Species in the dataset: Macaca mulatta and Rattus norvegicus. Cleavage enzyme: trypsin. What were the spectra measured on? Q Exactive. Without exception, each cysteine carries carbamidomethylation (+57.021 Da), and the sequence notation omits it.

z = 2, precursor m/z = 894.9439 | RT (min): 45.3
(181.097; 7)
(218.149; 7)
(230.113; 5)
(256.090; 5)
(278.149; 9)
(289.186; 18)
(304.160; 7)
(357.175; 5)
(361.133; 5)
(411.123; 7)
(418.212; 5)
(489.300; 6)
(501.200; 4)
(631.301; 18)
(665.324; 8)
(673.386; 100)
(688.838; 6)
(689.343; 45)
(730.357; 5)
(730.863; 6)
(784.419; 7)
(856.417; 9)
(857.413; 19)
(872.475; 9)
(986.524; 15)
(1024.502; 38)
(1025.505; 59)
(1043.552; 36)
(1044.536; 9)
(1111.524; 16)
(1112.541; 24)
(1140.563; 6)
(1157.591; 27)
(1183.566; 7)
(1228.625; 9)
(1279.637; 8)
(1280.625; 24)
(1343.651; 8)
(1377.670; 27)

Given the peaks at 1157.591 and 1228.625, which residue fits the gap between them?
Here the gap is 71.034, a match for alanine (A) with its residue mass of 71.037.

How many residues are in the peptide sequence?
Residues: 19.

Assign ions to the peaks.
y(2)	218.149
y(3)	289.186
b(4)-H2O	357.175
internal SSAD	361.133
y(5)	489.300
y(7)	673.386
y(8)-NH3	784.419
y(9)	872.475
y(10)	986.524
y(11)	1043.552
y(12)-NH3	1140.563
y(12)	1157.591
y(13)	1228.625
y(14)	1343.651

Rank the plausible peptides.
LSSSADANGNAQPSSLAAK (prob. 99%)

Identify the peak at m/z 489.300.
The peak at m/z 489.300 comes from y(5), that is, the last 5 residues (SLAAK), charge 1+.

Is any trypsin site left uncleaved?
None were missed.